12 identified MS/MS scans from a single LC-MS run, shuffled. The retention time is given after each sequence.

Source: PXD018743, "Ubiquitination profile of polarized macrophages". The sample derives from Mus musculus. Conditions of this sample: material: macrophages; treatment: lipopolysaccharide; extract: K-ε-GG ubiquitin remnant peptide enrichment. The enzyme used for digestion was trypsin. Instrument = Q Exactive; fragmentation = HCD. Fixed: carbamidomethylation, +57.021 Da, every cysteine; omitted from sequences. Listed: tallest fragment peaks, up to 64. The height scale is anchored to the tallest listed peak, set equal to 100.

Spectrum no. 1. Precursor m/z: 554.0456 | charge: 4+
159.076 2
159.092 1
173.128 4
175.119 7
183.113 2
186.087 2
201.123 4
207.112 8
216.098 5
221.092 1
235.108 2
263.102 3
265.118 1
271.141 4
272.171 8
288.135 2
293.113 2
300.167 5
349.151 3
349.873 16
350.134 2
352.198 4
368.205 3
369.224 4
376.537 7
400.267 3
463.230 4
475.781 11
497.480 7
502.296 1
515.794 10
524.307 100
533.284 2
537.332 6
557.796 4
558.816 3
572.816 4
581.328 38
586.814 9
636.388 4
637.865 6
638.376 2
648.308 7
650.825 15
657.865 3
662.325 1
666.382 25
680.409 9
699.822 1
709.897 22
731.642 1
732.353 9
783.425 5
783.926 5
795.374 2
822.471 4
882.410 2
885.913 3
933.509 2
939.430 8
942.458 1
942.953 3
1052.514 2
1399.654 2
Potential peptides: {"GK(gg)YGQFSGLNPGGRPITPPR": "confident, 99%"}
Peaks accounted for: 524.307 -> y10^2, 581.328 -> y11^2, 666.382 -> y13^2, 709.897 -> y14^2, 349.873 -> y10^3, 475.781 -> y9^2, 515.794 -> y10-NH3^2, 680.409 -> y6, 272.171 -> y2, 939.430 -> b8, 207.112 -> int FS-CO, 175.119 -> y1, 648.308 -> b5, 637.865 -> y12^2, 783.926 -> y15^2 M+1, 300.167 -> b2, 783.425 -> y15^2, 369.224 -> y3, 463.230 -> b3, 352.198 -> y3-NH3, 572.816 -> y11-NH3^2, 368.205 -> int PGGR, 657.865 -> y13-NH3^2, 349.151 -> int YGQ, 795.374 -> b6, 1052.514 -> b9, 882.410 -> b7, 235.108 -> int FS, 186.087 -> int GQ, 221.092 -> int YG
Retention time: 46.7 min

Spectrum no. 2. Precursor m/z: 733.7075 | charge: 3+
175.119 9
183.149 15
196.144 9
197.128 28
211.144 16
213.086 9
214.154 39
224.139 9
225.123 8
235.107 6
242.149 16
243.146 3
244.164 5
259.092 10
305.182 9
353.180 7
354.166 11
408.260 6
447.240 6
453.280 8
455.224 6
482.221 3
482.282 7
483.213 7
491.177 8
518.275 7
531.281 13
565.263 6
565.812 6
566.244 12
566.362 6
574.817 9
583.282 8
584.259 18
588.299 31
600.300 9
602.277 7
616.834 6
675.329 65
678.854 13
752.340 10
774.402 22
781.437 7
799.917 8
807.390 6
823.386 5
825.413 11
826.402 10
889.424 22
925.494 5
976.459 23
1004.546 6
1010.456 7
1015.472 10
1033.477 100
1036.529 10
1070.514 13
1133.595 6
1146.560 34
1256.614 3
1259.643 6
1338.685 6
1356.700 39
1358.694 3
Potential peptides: {"QIEETK(gg)PLLGSDVSGPEGTK": "confident, 99%"}
Peaks accounted for: 1033.477 -> y11, 675.329 -> y7, 1356.700 -> y14, 214.154 -> a2, 1146.560 -> y12, 588.299 -> y6, 976.459 -> y10, 889.424 -> y9, 774.402 -> y8, 584.259 -> b5-NH3, 211.144 -> int PL, 242.149 -> b2, 183.149 -> int PL-CO, 678.854 -> y14^2, 531.281 -> y5, 825.413 -> b6-H2O, 354.166 -> b3-NH3, 1015.472 -> y11-H2O, 1036.529 -> b8-NH3, 826.402 -> b6-NH3, 259.092 -> int EE, 305.182 -> y3, 574.817 -> b9-H2O^2, 224.139 -> b2-H2O, 799.917 -> y15^2, 225.123 -> b2-NH3, 453.280 -> int K(gg)PL, 483.213 -> b4-NH3, 353.180 -> b3-H2O, 518.275 -> b8-H2O^2, 602.277 -> int EETK(gg), 1259.643 -> y13, 566.362 -> int K(gg)PLL, 1338.685 -> y14-H2O, 482.221 -> b4-H2O
Retention time: 46.1 min

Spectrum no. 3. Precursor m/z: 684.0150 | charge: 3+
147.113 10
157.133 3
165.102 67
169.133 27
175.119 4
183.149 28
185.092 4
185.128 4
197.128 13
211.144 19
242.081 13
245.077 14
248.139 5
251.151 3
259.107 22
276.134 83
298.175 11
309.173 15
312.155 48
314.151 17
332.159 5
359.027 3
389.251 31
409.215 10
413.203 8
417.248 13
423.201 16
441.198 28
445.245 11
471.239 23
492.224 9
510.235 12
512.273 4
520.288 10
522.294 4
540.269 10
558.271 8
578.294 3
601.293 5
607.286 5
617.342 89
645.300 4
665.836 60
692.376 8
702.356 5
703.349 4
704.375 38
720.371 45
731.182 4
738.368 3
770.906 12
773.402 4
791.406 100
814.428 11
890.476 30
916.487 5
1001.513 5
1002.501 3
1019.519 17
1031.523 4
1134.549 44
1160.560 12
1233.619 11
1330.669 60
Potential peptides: {"FQFSPLPVDEVSSPMK(gg)K": "confident, 99%"}
Peaks accounted for: 791.406 -> y6, 617.342 -> y4, 276.134 -> b2, 1330.669 -> y11, 665.836 -> y11^2, 312.155 -> int PVD, 720.371 -> b6, 1134.549 -> y9, 704.375 -> y5, 389.251 -> y2, 890.476 -> y7, 183.149 -> int PL-CO, 441.198 -> int PVDE, 169.133 -> int PV-CO, 471.239 -> int PMK(gg), 259.107 -> b2-NH3, 211.144 -> int PL, 314.151 -> int FSP-H2O, 1019.519 -> y8, 423.201 -> b3, 309.173 -> y4^2, 245.077 -> int DE, 197.128 -> int PV, 1160.560 -> b10, 510.235 -> b4, 770.906 -> y13^2, 814.428 -> y14^2, 1233.619 -> y10, 445.245 -> int FSPL, 298.175 -> int SPL, 520.288 -> y3, 147.113 -> y1, 540.269 -> int PVDEV, 492.224 -> b4-H2O, 692.376 -> a6, 558.271 -> int SPMK(gg), 1001.513 -> y8-H2O, 332.159 -> int FSP, 607.286 -> b5, 248.139 -> a2, 702.356 -> b6-H2O, 916.487 -> b8, 185.092 -> int SP, 703.349 -> b6-NH3, 773.402 -> y6-H2O, 522.294 -> int PLPVD, 1031.523 -> b9, 1002.501 -> y8-NH3
Retention time: 64.4 min

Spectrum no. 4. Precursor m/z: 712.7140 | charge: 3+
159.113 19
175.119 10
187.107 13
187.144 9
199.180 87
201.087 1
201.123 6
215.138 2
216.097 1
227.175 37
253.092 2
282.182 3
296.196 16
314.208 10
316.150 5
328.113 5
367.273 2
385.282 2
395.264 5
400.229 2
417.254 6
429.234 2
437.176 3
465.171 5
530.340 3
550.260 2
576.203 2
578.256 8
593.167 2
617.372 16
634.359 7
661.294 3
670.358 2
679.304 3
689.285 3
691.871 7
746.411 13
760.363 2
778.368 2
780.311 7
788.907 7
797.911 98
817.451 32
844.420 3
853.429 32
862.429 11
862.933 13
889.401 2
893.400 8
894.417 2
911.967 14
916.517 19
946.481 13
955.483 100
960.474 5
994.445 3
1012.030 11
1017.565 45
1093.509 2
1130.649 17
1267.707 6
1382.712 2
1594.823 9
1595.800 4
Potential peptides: {"LLSVEPDDHLTVAESLK(gg)R": "confident, 99%"}
Peaks accounted for: 955.483 -> y16^2, 797.911 -> y13^2, 199.180 -> a2, 1017.565 -> y8, 227.175 -> b2, 817.451 -> y6, 853.429 -> y14-H2O^2, 159.113 -> int SV-CO, 916.517 -> y7, 1130.649 -> y9, 617.372 -> y4, 296.196 -> b3-H2O, 911.967 -> y15^2, 946.481 -> y16-H2O^2, 746.411 -> y5, 862.933 -> y14^2 M+1, 187.107 -> int SV, 862.429 -> y14^2, 1012.030 -> y17^2, 175.119 -> y1, 314.208 -> b3, 1594.823 -> y13, 187.144 -> int LT-CO, 578.256 -> int PDDHL, 788.907 -> y13-H2O^2, 691.871 -> y11^2, 634.359 -> y10^2, 201.123 -> int LS, 1267.707 -> y10, 417.254 -> y2, 465.171 -> int PDDH, 328.113 -> int PDD, 316.150 -> int SVE, 395.264 -> b4-H2O, 530.340 -> y3, 679.304 -> int PDDHLT, 429.234 -> int LSVE, 253.092 -> int DH, 400.229 -> y2-NH3, 215.138 -> int LT, 201.087 -> int AE
Retention time: 53.4 min

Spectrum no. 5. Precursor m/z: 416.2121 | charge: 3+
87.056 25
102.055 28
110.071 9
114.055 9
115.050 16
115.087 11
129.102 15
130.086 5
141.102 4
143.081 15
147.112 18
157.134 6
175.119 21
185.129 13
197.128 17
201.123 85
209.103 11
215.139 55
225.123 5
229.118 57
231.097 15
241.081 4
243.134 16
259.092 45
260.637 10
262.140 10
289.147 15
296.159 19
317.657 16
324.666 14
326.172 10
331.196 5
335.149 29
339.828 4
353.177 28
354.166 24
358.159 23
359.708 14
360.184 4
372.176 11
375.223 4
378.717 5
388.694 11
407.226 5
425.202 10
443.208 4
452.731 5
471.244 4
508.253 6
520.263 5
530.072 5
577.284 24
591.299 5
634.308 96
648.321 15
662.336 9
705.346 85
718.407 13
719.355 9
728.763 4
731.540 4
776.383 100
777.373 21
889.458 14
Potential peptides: {"VEEIAAGK(gg)CR": "confident, 99%"}
Peaks accounted for: 776.383 -> y6, 634.308 -> y4, 201.123 -> a2, 705.346 -> y5, 229.118 -> b2, 215.139 -> int EI-CO, 259.092 -> int EE, 335.149 -> y2, 102.055 -> E immonium, 353.177 -> y5^2, 577.284 -> y3, 354.166 -> int EEI-H2O, 358.159 -> b3, 175.119 -> y1, 243.134 -> int EI, 317.657 -> y4^2, 289.147 -> y3^2, 143.081 -> int AA, 231.097 -> int EE-CO, 889.458 -> y7, 185.129 -> int IA, 115.087 -> int AA-CO, 372.176 -> int EEI, 388.694 -> y6^2, 157.134 -> int IA-CO, 225.123 -> int EI-H2O, 241.081 -> int EE-H2O, 471.244 -> b4
Retention time: 24.2 min

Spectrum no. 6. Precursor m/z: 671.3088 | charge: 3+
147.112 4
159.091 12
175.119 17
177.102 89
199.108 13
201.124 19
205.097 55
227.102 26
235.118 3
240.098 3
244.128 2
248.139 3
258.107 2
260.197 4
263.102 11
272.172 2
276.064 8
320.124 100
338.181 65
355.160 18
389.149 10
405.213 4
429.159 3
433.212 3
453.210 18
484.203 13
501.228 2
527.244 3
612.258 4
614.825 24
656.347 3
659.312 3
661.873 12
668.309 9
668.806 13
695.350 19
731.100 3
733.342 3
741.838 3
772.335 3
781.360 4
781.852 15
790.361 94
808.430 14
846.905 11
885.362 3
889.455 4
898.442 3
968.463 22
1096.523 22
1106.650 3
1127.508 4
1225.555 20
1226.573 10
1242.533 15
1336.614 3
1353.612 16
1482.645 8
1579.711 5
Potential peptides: {"GFDLPEQEQCLK(gg)DYR": "confident, 99%"}
Peaks accounted for: 320.124 -> b3, 790.361 -> y11^2, 177.102 -> a2, 338.181 -> y2, 205.097 -> b2, 227.102 -> int PE, 1096.523 -> y7, 968.463 -> y6, 1225.555 -> y8, 695.350 -> y4, 355.160 -> int PEQ, 453.210 -> y3, 175.119 -> y1, 1353.612 -> y9, 781.852 -> y11-NH3^2, 808.430 -> y5, 668.806 -> y9-NH3^2, 484.203 -> int PEQE, 199.108 -> int PE-CO, 846.905 -> y12^2, 263.102 -> int FD, 668.309 -> y9-H2O^2, 1482.645 -> y10, 1579.711 -> y11, 612.258 -> int PEQEQ, 405.213 -> a4, 781.360 -> y11-H2O^2, 741.838 -> y10^2, 433.212 -> b4, 659.312 -> b6, 240.098 -> int EQ-H2O, 1336.614 -> y9-NH3, 258.107 -> int EQ
Retention time: 56.0 min

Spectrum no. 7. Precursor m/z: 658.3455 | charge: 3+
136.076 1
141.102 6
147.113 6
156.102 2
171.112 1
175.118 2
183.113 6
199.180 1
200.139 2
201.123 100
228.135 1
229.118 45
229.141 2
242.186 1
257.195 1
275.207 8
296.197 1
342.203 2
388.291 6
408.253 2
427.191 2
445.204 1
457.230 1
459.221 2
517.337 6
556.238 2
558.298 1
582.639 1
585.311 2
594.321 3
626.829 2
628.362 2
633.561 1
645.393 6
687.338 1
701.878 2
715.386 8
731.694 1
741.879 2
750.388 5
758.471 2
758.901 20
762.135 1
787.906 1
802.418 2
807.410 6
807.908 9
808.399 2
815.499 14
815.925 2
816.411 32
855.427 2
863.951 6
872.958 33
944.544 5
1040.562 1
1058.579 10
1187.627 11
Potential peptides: {"DLLDSK(gg)ENEGLQELKK": "confident, 99%"}
Peaks accounted for: 201.123 -> a2, 229.118 -> b2, 872.958 -> y14^2, 816.411 -> y13^2, 758.901 -> y12^2, 815.499 -> y7, 1187.627 -> y10, 1058.579 -> y9, 807.908 -> y13-NH3^2, 715.386 -> y11^2, 275.207 -> y2, 388.291 -> y3, 147.113 -> y1, 517.337 -> y4, 863.951 -> y14-H2O^2, 645.393 -> y5, 807.410 -> y13-H2O^2, 944.544 -> y8, 750.388 -> y12-NH3^2, 594.321 -> y10^2, 628.362 -> y5-NH3, 758.471 -> y6, 585.311 -> y10-H2O^2, 459.221 -> int SK(gg)E, 427.191 -> int DSK(gg)-H2O, 342.203 -> b3, 408.253 -> y7^2, 445.204 -> int DSK(gg), 242.186 -> int LK, 257.195 -> y2-H2O, 457.230 -> b4, 171.112 -> int GL
Retention time: 51.9 min

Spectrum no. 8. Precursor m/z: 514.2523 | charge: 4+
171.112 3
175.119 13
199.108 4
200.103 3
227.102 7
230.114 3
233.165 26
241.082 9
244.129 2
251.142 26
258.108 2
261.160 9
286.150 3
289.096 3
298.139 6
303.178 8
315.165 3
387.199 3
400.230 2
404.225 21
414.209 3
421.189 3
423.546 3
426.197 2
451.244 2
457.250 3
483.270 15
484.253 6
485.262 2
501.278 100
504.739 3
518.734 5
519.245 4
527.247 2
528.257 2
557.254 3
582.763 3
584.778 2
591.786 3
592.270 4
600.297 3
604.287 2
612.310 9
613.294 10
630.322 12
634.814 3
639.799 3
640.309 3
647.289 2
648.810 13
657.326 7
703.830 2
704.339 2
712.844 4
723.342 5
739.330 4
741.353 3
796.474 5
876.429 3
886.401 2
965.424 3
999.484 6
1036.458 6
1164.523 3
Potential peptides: {"LFCQK(gg)HAPEAQEPTQR": "confident, 99%"}
Peaks accounted for: 501.278 -> y4, 251.142 -> y4^2, 233.165 -> a2, 404.225 -> y3, 483.270 -> y4-H2O, 175.119 -> y1, 648.810 -> b10^2, 630.322 -> y5, 613.294 -> b9^2, 261.160 -> b2, 612.310 -> y5-H2O, 303.178 -> y2, 227.102 -> int PE, 298.139 -> int APE, 999.484 -> b7, 484.253 -> y4-NH3, 712.844 -> b11^2, 199.108 -> int PT, 286.150 -> y2-NH3, 171.112 -> int PT-CO, 200.103 -> int AQ, 741.353 -> y6-NH3, 421.189 -> b3, 289.096 -> int CQ, 230.114 -> int TQ, 387.199 -> y3-NH3, 639.799 -> b10-H2O^2, 704.339 -> b11-H2O^2 M+1, 426.197 -> int PEAQ, 703.830 -> b11-H2O^2, 451.244 -> int K(gg)HA, 528.257 -> y9^2, 258.108 -> int QE, 604.287 -> b9-H2O^2
Retention time: 29.3 min

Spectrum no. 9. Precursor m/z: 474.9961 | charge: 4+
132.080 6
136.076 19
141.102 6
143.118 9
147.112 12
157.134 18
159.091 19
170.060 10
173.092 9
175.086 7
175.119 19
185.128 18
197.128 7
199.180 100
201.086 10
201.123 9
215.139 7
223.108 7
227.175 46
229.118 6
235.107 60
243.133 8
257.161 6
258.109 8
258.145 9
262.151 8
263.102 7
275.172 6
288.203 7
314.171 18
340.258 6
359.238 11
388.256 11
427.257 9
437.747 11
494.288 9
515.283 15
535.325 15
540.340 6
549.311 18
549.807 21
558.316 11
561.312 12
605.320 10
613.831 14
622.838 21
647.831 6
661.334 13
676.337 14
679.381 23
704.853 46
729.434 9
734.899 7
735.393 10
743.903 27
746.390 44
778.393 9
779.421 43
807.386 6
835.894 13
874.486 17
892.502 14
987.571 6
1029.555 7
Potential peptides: {"LLDFSYEHYQK(gg)ALR": "confident, 99%"}
Peaks accounted for: 199.180 -> a2, 704.853 -> y10^2, 227.175 -> b2, 136.076 -> Y immonium, 175.119 -> y1, 515.283 -> y7^2, 892.502 -> y6, 661.334 -> y9^2, 835.894 -> y12^2, 359.238 -> y3, 729.434 -> y5, 778.393 -> y11^2, 1029.555 -> y7, 288.203 -> y2
Retention time: 56.0 min

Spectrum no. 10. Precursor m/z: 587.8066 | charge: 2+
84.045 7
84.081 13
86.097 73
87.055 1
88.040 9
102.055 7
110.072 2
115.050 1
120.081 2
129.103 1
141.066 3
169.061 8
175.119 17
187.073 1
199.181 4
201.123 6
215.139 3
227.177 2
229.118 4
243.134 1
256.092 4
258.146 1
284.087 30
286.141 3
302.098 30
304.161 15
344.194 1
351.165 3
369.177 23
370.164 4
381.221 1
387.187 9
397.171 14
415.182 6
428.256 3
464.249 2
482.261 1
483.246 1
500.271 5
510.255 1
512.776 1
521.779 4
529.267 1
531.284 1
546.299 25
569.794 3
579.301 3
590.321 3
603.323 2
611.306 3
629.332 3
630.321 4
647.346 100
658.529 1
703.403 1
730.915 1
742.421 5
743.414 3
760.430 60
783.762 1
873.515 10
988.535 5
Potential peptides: {"EGDLLTK(gg)ER": "confident, 99%"}
Peaks accounted for: 647.346 -> y4, 86.097 -> L/I immonium, 760.430 -> y5, 302.098 -> b3, 284.087 -> b3-H2O, 546.299 -> y3, 175.119 -> y1, 304.161 -> y2, 397.171 -> b4-H2O, 873.515 -> y6, 387.187 -> a4, 88.040 -> D immonium, 169.061 -> b2-H2O, 102.055 -> a1, 84.045 -> E-H2O immonium, 415.182 -> b4, 201.123 -> int DL-CO, 742.421 -> y5-H2O, 988.535 -> y7, 229.118 -> int DL, 630.321 -> y4-NH3, 199.181 -> int LL-CO, 286.141 -> int GDL, 629.332 -> y4-H2O, 611.306 -> b6-H2O, 428.256 -> y6-H2O^2, 215.139 -> int LT, 227.177 -> int LL, 529.267 -> y3-NH3, 344.194 -> int TK(gg), 187.073 -> b2, 510.255 -> b5-H2O
Retention time: 32.2 min

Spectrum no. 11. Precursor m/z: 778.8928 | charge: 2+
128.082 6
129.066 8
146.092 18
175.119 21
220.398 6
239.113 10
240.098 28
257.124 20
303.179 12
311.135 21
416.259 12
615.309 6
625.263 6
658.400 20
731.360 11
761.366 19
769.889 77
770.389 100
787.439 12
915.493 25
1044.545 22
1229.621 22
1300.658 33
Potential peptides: {"QQAGQEQEK(gg)LQR": "confident, 99%"}
Peaks accounted for: 770.389 -> p-NH3^2, 769.889 -> p-H2O^2, 1300.658 -> y10, 240.098 -> b2-NH3, 915.493 -> y6, 1044.545 -> y7, 1229.621 -> y9, 311.135 -> b3-NH3, 175.119 -> y1, 658.400 -> y4, 257.124 -> b2, 303.179 -> y2, 416.259 -> y3, 787.439 -> y5, 239.113 -> b2-H2O, 129.066 -> int AG, 625.263 -> b6-NH3, 615.309 -> y9^2
Retention time: 22.1 min

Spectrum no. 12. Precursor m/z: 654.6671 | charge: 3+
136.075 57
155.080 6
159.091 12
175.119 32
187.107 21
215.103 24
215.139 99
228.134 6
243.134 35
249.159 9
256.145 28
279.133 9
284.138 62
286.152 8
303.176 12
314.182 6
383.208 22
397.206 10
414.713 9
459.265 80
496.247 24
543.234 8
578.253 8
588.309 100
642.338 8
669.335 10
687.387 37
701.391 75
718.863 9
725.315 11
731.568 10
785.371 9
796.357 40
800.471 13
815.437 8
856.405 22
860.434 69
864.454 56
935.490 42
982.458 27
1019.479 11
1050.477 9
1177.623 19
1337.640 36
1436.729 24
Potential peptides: {"LEPWVCK(gg)AYLEGVQR": "confident, 99%"}
Peaks accounted for: 588.309 -> y5, 215.139 -> a2, 459.265 -> y4, 701.391 -> y6, 860.434 -> y13^2, 284.138 -> int PW, 136.075 -> Y immonium, 864.454 -> y7, 935.490 -> y8, 1337.640 -> y10, 243.134 -> b2, 175.119 -> y1, 256.145 -> int PW-CO, 1436.729 -> y11, 383.208 -> int PWV, 856.405 -> int PWVCK(gg)A, 1177.623 -> y9, 303.176 -> y2, 159.091 -> W immonium, 669.335 -> y10^2, 718.863 -> y11^2, 785.371 -> b6, 286.152 -> y2-NH3, 543.234 -> int PWVC, 314.182 -> int K(gg)A, 228.134 -> int VQ
Retention time: 62.4 min